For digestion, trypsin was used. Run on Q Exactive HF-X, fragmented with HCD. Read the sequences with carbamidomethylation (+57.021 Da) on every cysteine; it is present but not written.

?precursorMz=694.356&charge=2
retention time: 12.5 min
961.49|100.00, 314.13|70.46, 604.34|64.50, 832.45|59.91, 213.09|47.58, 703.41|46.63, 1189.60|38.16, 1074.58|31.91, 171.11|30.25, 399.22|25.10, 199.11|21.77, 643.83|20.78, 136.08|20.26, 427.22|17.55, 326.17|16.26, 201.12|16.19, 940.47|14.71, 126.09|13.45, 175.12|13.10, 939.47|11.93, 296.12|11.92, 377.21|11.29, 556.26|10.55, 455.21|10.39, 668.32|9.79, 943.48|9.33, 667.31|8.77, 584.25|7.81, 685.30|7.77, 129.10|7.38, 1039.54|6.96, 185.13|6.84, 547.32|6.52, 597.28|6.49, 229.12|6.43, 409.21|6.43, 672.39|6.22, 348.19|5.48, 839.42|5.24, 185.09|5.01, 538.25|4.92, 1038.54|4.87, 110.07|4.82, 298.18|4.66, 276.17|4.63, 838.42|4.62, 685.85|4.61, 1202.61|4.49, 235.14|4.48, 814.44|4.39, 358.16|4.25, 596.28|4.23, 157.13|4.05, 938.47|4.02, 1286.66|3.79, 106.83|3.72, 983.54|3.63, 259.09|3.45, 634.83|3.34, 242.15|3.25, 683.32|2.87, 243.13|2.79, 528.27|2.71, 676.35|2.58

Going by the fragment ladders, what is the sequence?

Precursor record: m/z 694.356 | charge 2+ | neutral mass 1386.697 Da.

y ladder, starting at 19.018 for water plus a proton, read from the C-terminus:
y1 175.12: +156.10 = R
y2 276.17: +101.05 = T
y3 377.21: +101.04 = T
y? 547.32: +170.11 = a gap, perhaps A + V, or G + L/I
y? 604.34: +57.02 = G
y? 703.41: +99.07 = V
y? 832.45: +129.04 = E
y? 961.49: +129.04 = E
y? 1074.58: +113.09 = L/I
y? 1189.60: +115.02 = D
y? 1286.66: +97.06 = P
The last y ion falls 101.04 short of MH+, which corresponds to T

b ions: N-terminus first, starting mass one proton (1.007):
b2 199.11: +198.10 = a gap, perhaps P + T
b3 314.13: +115.02 = D
b4 427.22: +113.09 = L/I
b5 556.26: +129.04 = E
b6 685.30: +129.04 = E

Sequence with mass gaps: TPDLEEVG[gap 170.11]TTR. Read L as L or I.

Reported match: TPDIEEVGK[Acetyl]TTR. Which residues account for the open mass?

Gap 170.11 -> K[Acetyl] (170.106)
The peptide's calculated mass is 1386.699 Da.

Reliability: 0.99
Ions assigned: imm. K(ac)-NH3 (126.09) | a2 (171.11) | y1 (175.12) | internal PD-CO (185.09) | b2 (199.11) | internal DI-CO (201.12) | internal PD (213.09) | internal DI (229.12) | internal IE (243.13) | internal EE (259.09) | y2 (276.17) | b3-H2O (296.12) | b3 (314.13) | internal PDI (326.17) | internal DIE (358.16) | y3 (377.21) | a4 (399.22) | b4-H2O (409.21) | b4 (427.22) | internal PDIE (455.21) | b5-H2O (538.25) | y4 (547.32) | b5 (556.26) | internal PDIEE (584.25) | y5 (604.34) | y11-H2O++ (634.83) | y11++ (643.83) | internal PDIEEV (683.32) | b6 (685.30) | y6 (703.41) | y7-H2O (814.44) | y7 (832.45) | y8-H2O (943.48) | y8 (961.49) | y9 (1074.58) | y10 (1189.60) | y11 (1286.66)